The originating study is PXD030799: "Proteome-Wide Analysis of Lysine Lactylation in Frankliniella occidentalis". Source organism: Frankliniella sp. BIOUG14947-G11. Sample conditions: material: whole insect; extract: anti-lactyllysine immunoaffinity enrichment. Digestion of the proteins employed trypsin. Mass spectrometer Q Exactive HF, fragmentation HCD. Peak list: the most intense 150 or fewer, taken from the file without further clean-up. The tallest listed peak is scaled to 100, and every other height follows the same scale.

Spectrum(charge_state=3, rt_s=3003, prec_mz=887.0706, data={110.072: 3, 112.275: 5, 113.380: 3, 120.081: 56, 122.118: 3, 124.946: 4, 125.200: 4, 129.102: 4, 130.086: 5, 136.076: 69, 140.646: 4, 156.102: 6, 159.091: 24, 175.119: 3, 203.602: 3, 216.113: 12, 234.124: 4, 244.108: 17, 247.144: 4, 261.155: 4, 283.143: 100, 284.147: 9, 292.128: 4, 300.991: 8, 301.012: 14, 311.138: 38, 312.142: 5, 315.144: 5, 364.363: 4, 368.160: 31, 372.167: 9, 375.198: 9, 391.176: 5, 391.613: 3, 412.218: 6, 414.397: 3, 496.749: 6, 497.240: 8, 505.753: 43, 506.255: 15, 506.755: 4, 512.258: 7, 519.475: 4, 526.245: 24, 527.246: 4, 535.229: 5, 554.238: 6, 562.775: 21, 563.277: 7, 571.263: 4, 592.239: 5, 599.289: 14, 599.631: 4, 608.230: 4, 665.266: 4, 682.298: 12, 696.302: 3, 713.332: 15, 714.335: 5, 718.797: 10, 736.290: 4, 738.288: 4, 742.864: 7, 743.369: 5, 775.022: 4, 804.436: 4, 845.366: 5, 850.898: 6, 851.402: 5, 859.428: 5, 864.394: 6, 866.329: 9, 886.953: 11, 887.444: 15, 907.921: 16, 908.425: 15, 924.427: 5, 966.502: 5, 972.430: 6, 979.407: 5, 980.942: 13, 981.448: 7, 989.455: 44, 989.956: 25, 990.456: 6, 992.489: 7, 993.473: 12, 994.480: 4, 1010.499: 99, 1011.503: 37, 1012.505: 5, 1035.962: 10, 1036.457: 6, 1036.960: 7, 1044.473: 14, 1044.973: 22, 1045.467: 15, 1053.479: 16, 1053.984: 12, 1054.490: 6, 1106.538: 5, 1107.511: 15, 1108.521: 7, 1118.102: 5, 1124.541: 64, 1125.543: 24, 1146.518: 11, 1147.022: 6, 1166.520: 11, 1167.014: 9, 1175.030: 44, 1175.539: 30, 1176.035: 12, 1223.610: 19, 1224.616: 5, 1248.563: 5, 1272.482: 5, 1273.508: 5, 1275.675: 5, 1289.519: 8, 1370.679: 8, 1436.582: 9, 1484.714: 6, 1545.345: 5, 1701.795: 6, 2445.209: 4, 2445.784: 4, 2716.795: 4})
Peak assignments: 110.072 -> Imm-H | 120.081 -> Imm-F | 129.102 -> y1-H2O | 130.086 -> y1-NH3 | 136.076 -> Imm-Y | 159.091 -> Imm-W | 216.113 -> GW-CO internal | 244.108 -> GW internal | 247.144 -> FV internal | 261.155 -> y2 | 283.143 -> a2 | 284.147 -> a2 isotope | 292.128 -> QY internal | 311.138 -> b2 | 312.142 -> b2 isotope | 315.144 -> WQ internal | 368.160 -> b3 | 372.167 -> GWQ internal | 375.198 -> y3 | 391.176 -> FGW internal | 412.218 -> NPK(+72.02) internal | 496.749 -> y8-H2O^2 | 497.240 -> y8-NH3^2 | 505.753 -> y8^2 | 506.255 -> y8^2 isotope | 506.755 -> y8^2 2nd isotope | 512.258 -> y4 | 526.245 -> a4 | 527.246 -> a4 isotope | 535.229 -> GWQY internal | 554.238 -> b4 | 562.775 -> y9^2 | 563.277 -> y9^2 isotope | 599.289 -> y5 | 665.266 -> b5-NH3 | 682.298 -> b5 | 696.302 -> y6-NH3 | 713.332 -> y6 | 714.335 -> y6 isotope | 742.864 -> y12^2 | 743.369 -> y12^2 isotope | 845.366 -> b6 | 850.898 -> y14^2 | 851.402 -> y14^2 isotope | 907.921 -> y15^2 | 908.425 -> y15^2 isotope | 980.942 -> y16-NH3^2 | 981.448 -> y16-NH3^2 isotope | 989.455 -> y16^2 | 989.956 -> y16^2 isotope | 990.456 -> y16^2 2nd isotope | 992.489 -> y8-H2O | 993.473 -> y8-NH3 | 994.480 -> y8-NH3 isotope | 1010.499 -> y8 | 1011.503 -> y8 isotope | 1012.505 -> y8 2nd isotope | 1044.473 -> y17-H2O^2 | 1044.973 -> y17-NH3^2 | 1045.467 -> y17-NH3^2 isotope | 1053.479 -> y17^2 | 1053.984 -> y17^2 isotope | 1054.490 -> y17^2 2nd isotope | 1106.538 -> y9-H2O | 1107.511 -> y9-NH3 | 1108.521 -> y9-NH3 isotope | 1124.541 -> y9 | 1125.543 -> y9 isotope | 1146.518 -> y18^2 | 1147.022 -> y18^2 isotope | 1166.520 -> y19-NH3^2 | 1167.014 -> y19-NH3^2 isotope | 1175.030 -> y19^2 | 1175.539 -> y19^2 isotope | 1176.035 -> y19^2 2nd isotope | 1223.610 -> y10 | 1224.616 -> y10 isotope | 1248.563 -> y20^2 | 1272.482 -> b10-NH3 | 1289.519 -> b10 | 1370.679 -> y11 | 1436.582 -> b11 | 1484.714 -> y12
Candidate: YFGWQYNSENFVNPK(+72.02)NSHNNK, 85%
Mods: lactylation on K15
Chemical formula: C120H163N33O37
Precursor error: +0.5 ppm